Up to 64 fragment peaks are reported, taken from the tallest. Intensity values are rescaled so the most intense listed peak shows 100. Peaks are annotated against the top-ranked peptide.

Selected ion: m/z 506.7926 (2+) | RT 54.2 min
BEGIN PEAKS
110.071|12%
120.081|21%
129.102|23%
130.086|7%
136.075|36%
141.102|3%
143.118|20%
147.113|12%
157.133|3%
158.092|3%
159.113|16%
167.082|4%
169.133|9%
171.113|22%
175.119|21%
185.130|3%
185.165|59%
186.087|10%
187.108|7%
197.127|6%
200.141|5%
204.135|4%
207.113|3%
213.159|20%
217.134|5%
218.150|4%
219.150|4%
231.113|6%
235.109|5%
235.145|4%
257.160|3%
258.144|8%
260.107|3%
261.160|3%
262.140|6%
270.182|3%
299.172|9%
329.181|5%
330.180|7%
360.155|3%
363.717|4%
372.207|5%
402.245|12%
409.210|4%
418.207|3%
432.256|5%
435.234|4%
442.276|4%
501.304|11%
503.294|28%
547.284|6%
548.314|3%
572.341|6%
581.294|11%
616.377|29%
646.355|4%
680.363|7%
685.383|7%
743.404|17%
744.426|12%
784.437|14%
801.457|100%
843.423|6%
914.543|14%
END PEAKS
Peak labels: 175.119: y1, 432.256: y4, 547.284: y5, 646.355: y6, 743.404: y7, 372.207: y7++, 171.113: b2, 270.182: b3, 158.092: y1-NH3, 143.118: a2
Best hit: AVVPVDSIGR
Match probability: 0.90
Not ruled out: none
PTMs: none
Formula: C44H77N13O14
Monoisotopic mass: 1011.5713 Da
Explained intensity: 15%
Bond coverage: 6 of 9
Precursor neutral mass: 1011.571 Da
Stretches of unproven order: A1-V2, S7-G9
Probably mixed in: VLGQLTGAVR/2 at m/z 507.31, with 213.159: b2, 402.245: y4, 503.294: y5, 616.377: y6, 801.457: y8, 914.543: y9

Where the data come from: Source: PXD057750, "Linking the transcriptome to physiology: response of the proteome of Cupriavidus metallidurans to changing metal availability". Source species: Cupriavidus metallidurans CH34. Experimental condition: medium: Tris-buffered mineral salt medium with sodium gluconate. Digested with trypsin. Mass spectrometer: Orbitrap Exploris 480. Fragmentation method: HCD.